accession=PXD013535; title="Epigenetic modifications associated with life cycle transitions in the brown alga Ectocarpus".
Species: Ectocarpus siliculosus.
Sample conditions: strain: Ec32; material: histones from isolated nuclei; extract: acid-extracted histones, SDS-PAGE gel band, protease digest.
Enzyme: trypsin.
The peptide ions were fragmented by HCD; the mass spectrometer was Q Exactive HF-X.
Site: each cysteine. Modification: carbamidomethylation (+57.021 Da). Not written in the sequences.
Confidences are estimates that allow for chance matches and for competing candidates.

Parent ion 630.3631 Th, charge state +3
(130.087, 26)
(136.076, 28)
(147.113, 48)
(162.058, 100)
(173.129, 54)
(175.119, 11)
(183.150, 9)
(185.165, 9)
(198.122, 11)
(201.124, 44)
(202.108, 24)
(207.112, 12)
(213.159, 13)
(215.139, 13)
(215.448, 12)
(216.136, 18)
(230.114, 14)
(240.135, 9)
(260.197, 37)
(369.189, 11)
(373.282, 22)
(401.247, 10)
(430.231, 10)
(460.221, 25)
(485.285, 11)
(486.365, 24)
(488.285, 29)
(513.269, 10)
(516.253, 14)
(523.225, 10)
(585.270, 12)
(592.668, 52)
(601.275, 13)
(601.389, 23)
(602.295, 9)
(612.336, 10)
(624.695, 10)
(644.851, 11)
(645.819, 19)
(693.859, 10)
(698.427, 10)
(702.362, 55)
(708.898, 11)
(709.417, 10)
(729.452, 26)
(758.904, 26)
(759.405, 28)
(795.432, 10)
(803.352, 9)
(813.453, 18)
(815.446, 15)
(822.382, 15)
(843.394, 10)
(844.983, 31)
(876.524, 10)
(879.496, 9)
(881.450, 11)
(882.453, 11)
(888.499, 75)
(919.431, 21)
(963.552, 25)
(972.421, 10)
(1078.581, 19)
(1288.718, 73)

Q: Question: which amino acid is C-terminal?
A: That is lysine (K).

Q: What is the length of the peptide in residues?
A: Its length is 17 residues.

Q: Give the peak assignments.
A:
* 147.113 = y(1) +K
* 260.197 = y(2) +L
* 373.282 = y(3) +L
* 486.365 = y(4) +I
* 601.389 = y(5) +D
* 729.452 = y(6) +Q
* 876.524 = y(7) +F
* 963.552 = y(8) +S
* 1078.581 = y(9) +D
* 1288.718 = y(11) +PL
* 844.983 = y(15)++
* 888.499 = y(16)++ +S
* 592.668 = y(16)+++
* 201.124 = b(2) +IS
* 644.851 = b(12)++
* 702.362 = b(13)++ +D
* 758.904 = b(14)++ +I
* 815.446 = b(15)++ +L
* 130.087 = y(1)-NH3
* 879.496 = y(16)-H2O++
* 240.135 = b(3)-H2O
* 173.129 = a(2)
* 198.122 = int SK-H2O
* 216.136 = int SK
* 759.405 = b(14)++ M+1

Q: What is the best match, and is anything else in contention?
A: ISGSKKPLDSFQDILLK (firm)